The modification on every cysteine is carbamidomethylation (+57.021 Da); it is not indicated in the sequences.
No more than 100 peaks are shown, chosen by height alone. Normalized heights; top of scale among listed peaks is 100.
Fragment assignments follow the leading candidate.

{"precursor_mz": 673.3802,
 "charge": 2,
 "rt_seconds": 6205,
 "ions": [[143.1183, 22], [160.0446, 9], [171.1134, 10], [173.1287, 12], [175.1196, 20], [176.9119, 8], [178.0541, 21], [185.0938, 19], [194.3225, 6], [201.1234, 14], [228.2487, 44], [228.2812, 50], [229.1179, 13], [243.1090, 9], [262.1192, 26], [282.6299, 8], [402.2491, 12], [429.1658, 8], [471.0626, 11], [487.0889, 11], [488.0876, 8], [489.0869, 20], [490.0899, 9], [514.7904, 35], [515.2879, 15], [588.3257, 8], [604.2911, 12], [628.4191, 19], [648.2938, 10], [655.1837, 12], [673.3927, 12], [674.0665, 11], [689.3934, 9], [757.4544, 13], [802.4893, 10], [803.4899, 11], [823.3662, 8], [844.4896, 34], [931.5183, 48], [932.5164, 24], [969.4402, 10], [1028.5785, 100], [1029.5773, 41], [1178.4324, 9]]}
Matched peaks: 175.1196: y1, 402.2491: y3, 628.4191: y5, 757.4544: y6, 844.4896: y7, 931.5183: y8, 1028.5785: y9, 514.7904: y9 2+, 588.3257: y10 2+, 171.1134: b2, 143.1183: a2, 185.0938: internal PS, 515.2879: y9 2+ 13C, 932.5164: y8 13C, 1029.5773: y9 13C
Putative peptide: GLFPSSELLNLR
Conf.: confident, 99%
Formula: C61H100N16O18
Share of listed intensity explained: 51%
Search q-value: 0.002
Precursor neutral mass: 1344.746 Da
Peptide ends: one end was not made by the enzyme

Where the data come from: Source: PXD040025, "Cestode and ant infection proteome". Species sampled: Temnothorax nylanderi. Haemolymph in ammonium bicarbonate, reduced (DTT), alkylated (iodoacetamide), LysC/trypsin digested, C18 StageTip; nanoLC 50 cm C18, 90 min gradient, Orbitrap Exploris 480 Top20 DDA with HCD. Protease: trypsin. Fragmented by HCD.